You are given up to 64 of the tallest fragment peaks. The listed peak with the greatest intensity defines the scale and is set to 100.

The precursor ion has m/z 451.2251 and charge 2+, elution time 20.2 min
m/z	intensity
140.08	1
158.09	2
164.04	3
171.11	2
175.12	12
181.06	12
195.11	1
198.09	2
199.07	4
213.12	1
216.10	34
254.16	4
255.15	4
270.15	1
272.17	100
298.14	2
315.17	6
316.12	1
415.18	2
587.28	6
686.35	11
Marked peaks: 175.12 y1 | 272.17 y2 | 587.28 y5 | 686.35 y6 | 216.10 b2 | 315.17 b3 | 158.09 y1-NH3 | 254.16 y2-H2O | 255.15 y2-NH3 | 198.09 b2-H2O | 199.07 b2-NH3 | 298.14 b3-NH3 | 171.11 internal-VA | 316.12 internal-AED | 415.18 internal-VAED
Sequence: SQVAEDPR
How sure: 98%
Other contenders: -
PTMs: none | Calculated monoisotopic mass: 900.4301 Da | Protein: 1-aminocyclopropane-1-carboxylate synthase-like protein 1 (ACCS, Q96QU6) | Protein positions: 482-489 | Species: Homo sapiens | Measured neutral mass: 900.436 Da

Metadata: Taxonomy: Homo sapiens. Protein digestion was performed with trypsin. The peptide ions were fragmented by HCD.